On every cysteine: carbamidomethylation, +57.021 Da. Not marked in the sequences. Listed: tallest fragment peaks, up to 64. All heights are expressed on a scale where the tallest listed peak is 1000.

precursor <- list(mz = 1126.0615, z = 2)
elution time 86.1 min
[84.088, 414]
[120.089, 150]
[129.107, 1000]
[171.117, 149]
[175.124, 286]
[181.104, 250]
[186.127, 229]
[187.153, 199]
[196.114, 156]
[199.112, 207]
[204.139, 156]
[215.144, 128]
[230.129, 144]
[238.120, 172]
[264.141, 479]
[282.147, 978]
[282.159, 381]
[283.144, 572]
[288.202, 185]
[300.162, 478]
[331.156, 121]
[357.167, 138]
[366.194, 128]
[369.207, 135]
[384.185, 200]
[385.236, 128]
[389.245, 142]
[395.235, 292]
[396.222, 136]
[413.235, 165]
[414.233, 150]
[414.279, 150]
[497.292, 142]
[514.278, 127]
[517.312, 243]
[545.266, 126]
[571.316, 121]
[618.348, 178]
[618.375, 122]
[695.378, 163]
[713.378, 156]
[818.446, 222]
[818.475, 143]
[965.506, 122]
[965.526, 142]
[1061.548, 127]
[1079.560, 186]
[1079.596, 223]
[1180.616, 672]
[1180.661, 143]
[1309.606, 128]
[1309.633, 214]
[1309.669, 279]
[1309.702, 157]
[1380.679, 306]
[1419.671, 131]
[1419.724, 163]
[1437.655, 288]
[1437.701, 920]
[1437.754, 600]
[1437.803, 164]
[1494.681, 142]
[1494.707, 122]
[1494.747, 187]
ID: DGKPTTITGAETNFSLTQTLR
ID confidence: confident
Could also be: none
Formula: C96H159N27O35
Explained intensity: 32%
Bonds covered: 13 of 20
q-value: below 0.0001
Observed mass: 2250.108 Da
Explained peaks:
[84.088, 414] "n/a"
[120.089, 150] "n/a"
[129.107, 1000] "n/a"
[171.117, 149] "n/a"
[175.124, 286] "y1"
[181.104, 250] "n/a"
[186.127, 229] "n/a"
[187.153, 199] "n/a"
[196.114, 156] "n/a"
[199.112, 207] "n/a"
[204.139, 156] "n/a"
[215.144, 128] "n/a"
[230.129, 144] "n/a"
[238.120, 172] "n/a"
[264.141, 479] "n/a"
[282.147, 978] "n/a"
[282.159, 381] "n/a"
[283.144, 572] "b3-H2O"
[288.202, 185] "y2"
[300.162, 478] "n/a"
[331.156, 121] "int TQT"
[357.167, 138] "n/a"
[366.194, 128] "n/a"
[369.207, 135] "n/a"
[384.185, 200] "n/a"
[385.236, 128] "n/a"
[389.245, 142] "y3"
[395.235, 292] "n/a"
[396.222, 136] "n/a"
[413.235, 165] "int PTTI"
[414.233, 150] "n/a"
[414.279, 150] "n/a"
[497.292, 142] "n/a"
[514.278, 127] "int PTTIT"
[517.312, 243] "y4"
[545.266, 126] "n/a"
[571.316, 121] "n/a"
[618.348, 178] "y5"
[618.375, 122] "n/a"
[695.378, 163] "b7-H2O"
[713.378, 156] "b7"
[818.446, 222] "n/a"
[818.475, 143] "y7"
[965.506, 122] "n/a"
[965.526, 142] "y8"
[1061.548, 127] "y9-H2O"
[1079.560, 186] "n/a"
[1079.596, 223] "y9"
[1180.616, 672] "y10"
[1180.661, 143] "n/a"
[1309.606, 128] "n/a"
[1309.633, 214] "n/a"
[1309.669, 279] "y11"
[1309.702, 157] "n/a"
[1380.679, 306] "y12"
[1419.671, 131] "n/a"
[1419.724, 163] "y13-H2O"
[1437.655, 288] "n/a"
[1437.701, 920] "n/a"
[1437.754, 600] "y13"
[1437.803, 164] "n/a"
[1494.681, 142] "n/a"
[1494.707, 122] "n/a"
[1494.747, 187] "n/a"

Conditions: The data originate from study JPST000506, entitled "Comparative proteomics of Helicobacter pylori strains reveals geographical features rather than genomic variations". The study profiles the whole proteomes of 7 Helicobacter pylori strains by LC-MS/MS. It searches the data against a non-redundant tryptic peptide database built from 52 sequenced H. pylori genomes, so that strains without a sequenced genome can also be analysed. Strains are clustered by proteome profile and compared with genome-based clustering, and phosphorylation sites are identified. Experimental condition: organism: Helicobacter pylori. Digested with trypsin.